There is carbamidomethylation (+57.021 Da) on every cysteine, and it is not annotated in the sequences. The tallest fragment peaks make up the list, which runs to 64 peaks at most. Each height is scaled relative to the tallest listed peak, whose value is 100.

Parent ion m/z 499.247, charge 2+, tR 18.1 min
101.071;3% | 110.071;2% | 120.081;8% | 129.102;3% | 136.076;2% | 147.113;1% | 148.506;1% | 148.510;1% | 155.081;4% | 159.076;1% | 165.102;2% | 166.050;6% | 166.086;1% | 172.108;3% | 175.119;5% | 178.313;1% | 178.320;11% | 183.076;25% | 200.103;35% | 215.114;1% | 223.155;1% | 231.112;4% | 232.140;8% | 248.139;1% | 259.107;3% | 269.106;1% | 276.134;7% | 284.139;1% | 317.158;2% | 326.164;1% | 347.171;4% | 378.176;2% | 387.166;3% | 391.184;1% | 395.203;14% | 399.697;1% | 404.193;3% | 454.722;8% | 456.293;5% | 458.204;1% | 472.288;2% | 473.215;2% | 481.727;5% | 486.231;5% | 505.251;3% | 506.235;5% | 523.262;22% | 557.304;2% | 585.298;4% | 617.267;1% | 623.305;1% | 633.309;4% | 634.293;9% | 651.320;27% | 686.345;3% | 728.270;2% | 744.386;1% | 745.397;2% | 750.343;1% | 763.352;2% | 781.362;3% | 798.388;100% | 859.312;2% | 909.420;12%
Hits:
1. AQFQQYGR | 99%
Explained intensity: 75%
Bond coverage: 6 of 7
Precursor neutral mass: 996.479 Da
Stretches of unproven order: A1-Q2
Ions assigned:
immonium Q: 101.071
immonium F: 120.081
immonium Y: 136.076
a2+: 172.108
y1+: 175.119
b2-NH3+: 183.076
b2+: 200.103
y2-NH3+: 215.114
y2+: 232.140
internal-QF-CO: 248.139
internal-QF: 276.134
y5++: 326.164
b3+: 347.171
y3-NH3+: 378.176
y6-NH3++: 391.184
y3+: 395.203
y6++: 399.697
internal-QFQ: 404.193
b4-NH3+: 458.204
y4-H2O+: 505.251
y4-NH3+: 506.235
y4+: 523.262
y5-NH3+: 634.293
y5+: 651.320
y6-NH3+: 781.362
y6+: 798.388
y7-NH3+: 909.420

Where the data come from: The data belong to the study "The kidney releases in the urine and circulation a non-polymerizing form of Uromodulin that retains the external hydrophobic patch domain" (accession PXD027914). Recorded for this sample: organism: Homo sapiens; method: Orbitrap Fusion Lumos, trypsin digest, EThcD. Protein cleavage by trypsin. MS/MS fragmentation: HCD.